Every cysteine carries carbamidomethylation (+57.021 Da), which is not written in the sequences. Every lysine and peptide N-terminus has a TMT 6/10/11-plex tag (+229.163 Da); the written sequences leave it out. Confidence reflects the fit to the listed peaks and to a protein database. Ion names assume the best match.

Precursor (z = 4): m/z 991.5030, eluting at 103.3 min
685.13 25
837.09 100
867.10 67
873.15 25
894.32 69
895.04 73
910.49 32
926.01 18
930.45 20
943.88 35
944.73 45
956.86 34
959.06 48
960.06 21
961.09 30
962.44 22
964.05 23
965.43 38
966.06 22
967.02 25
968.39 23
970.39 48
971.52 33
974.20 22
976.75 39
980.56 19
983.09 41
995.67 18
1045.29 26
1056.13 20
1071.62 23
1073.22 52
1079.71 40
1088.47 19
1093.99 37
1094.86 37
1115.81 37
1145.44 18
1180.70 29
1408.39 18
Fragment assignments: y13++ at 894.32; y14++ at 943.88; y18++ at 1115.81; y19++ at 1180.70; y23+++ at 964.05; b6 at 873.15; b8 at 1073.22; b16++ at 995.67; b18++ at 1088.47; b8-NH3 at 1056.13; a8 at 1045.29
Rank 1: QGMLDVAEELCQESGLSVDPSQKEPFVELNR
Estimated probability: 90%
Close rivals: none
Modifications: only the fixed ones
Theoretical neutral mass: 3961.9807 Da
Precursor mass error: +0.5 ppm
Bonds covered: 7 of 30
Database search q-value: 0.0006
Species: Mus musculus
Stretches of unproven order: Q1-V6, A7-E8, E9-Q12, S14-L16, D19-R31

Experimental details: Sample: Mus musculus. The protein sample was treated with trypsin for digestion. The spectra were recorded with CID fragmentation. The fragment scans are low resolution (about ±0.5 m/z).